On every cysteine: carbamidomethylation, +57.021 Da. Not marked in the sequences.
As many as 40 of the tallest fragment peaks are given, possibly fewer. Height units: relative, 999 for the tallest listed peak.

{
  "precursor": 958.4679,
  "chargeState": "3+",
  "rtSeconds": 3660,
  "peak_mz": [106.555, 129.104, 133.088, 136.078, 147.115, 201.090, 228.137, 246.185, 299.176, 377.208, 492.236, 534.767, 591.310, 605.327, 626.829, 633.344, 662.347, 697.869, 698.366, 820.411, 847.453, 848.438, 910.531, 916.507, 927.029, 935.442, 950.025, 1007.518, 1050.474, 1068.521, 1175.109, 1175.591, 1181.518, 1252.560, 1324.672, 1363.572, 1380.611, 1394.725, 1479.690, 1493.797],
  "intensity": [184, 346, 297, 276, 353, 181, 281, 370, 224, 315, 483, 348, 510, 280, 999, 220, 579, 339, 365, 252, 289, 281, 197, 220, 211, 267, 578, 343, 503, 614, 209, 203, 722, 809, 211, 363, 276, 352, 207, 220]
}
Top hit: RTDLFSQYGIAAAVQAMDDSQLDTEK (confidence 90%)
Molecular formula: C122H193N33O45S
Calculated monoisotopic mass: 2872.3549 Da
Share of listed intensity explained: 73%
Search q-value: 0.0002
From protein: 3-oxoacyl-[acyl-carrier-protein] synthase 2 (fabF, A0AAW9K1L4)
Fragment ions: 147.115 (y1), 377.208 (y3), 492.236 (y4), 605.327 (y5), 820.411 (y7), 935.442 (y8), 1050.474 (y9), 1181.518 (y10), 1252.560 (y11), 1380.611 (y12), 1479.690 (y13), 633.344 (b5), 848.438 (b7), 1068.521 (b9), 534.767 (b9(2+)), 591.310 (b10(2+)), 626.829 (b11(2+)), 662.347 (b12(2+)), 1394.725 (b13), 697.869 (b13(2+)), 1493.797 (b14), 129.104 (y1-18), 228.137 (VQ internal), 299.176 (AVQ internal), 136.078 (imm(Y)), 698.366 (b13(2+) iso1)

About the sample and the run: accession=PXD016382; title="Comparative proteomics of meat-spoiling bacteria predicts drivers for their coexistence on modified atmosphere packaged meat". Protease used: trypsin. Acquired on Q Exactive HF-X with HCD.